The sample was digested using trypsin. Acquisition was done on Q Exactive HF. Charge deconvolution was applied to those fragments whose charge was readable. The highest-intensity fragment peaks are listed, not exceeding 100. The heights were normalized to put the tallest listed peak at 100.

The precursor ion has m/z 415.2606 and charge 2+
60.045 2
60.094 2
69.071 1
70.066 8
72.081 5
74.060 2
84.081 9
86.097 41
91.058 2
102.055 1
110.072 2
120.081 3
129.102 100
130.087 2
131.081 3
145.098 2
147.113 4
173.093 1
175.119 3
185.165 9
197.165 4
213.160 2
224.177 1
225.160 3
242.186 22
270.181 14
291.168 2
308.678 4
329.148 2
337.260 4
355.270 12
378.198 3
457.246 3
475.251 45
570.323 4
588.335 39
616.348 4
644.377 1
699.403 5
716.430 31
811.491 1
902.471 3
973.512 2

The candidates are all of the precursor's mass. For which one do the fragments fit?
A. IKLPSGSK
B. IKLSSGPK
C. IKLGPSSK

IKLPSGSK, labeled A. The b and y ions that match come to 9 for A, 6 for B and 6 for C.

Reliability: 0.99
Matched peaks: {"Imm-S": 60.045, "Imm-P": 70.066, "Imm-K-NH3": 84.081, "Imm-L/I": 86.097, "y1-H2O": 129.102, "y1-NH3": 130.087, "y1": 147.113, "b2-H2O": 224.177, "b2-NH3": 225.160, "b2": 242.186, "b5^2": 270.181, "y3": 291.168, "PSGS internal": 329.148, "b3-H2O": 337.260, "b3": 355.270, "y4": 378.198, "y5": 475.251, "y6-H2O": 570.323, "y6": 588.335, "y7-NH3": 699.403, "y7": 716.430}